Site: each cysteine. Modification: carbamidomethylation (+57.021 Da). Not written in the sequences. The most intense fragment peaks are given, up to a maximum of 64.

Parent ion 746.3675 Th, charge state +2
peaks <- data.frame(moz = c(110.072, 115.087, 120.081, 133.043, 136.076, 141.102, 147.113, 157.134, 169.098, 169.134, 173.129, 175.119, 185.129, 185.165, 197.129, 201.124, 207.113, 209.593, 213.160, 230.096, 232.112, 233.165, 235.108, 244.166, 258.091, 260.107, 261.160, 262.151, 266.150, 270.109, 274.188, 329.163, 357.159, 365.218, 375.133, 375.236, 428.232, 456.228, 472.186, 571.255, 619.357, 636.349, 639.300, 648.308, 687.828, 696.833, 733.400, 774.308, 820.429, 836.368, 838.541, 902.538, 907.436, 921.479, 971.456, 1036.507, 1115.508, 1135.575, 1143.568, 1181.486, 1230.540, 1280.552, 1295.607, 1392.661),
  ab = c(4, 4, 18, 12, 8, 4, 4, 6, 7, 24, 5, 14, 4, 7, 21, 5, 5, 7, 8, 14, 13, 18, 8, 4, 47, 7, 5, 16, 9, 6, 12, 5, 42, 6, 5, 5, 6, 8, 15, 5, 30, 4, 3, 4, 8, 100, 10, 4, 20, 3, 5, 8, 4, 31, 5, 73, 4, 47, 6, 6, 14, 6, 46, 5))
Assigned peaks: y1 = 175.119, y2 = 262.151, y3 = 375.236, y5 = 619.357, y6 = 733.400, y7 = 820.429, y8 = 921.479, y9 = 1036.507, y10 = 1135.575, y11 = 1295.607, y11++ = 648.308, y12 = 1392.661, y12++ = 696.833, b2 = 197.129, b3 = 357.159, b4 = 456.228, b5 = 571.255, y11-H2O++ = 639.300, y12-H2O++ = 687.828, a2 = 169.134, a3 = 329.163, a4 = 428.232, internal IS-CO = 173.129, internal IS = 201.124, internal PC-CO = 230.096, internal CV-CO = 232.112, internal FI-CO = 233.165, internal PC = 258.091, internal CV = 260.107, internal FI = 261.160, internal CVD = 375.133, internal PCVD = 472.186, immonium F = 120.081, immonium C(cam) = 133.043
Assignment: VPCVDTSNPFISR (secure)
Mods: only the fixed ones
Formula: C64H102N18O21S
Matched intensity: 79%
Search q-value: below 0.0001
Protein: Phosphoribulokinase, plasmid (cfxP, P19924)
Location: 209-221
Precursor neutral mass: 1490.720 Da
Residues the ladder does not order: P9-F10

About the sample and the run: The analysed material came from Cupriavidus necator H16. The peptides come from proteins digested with trypsin. Instrument: Q Exactive HF, HCD.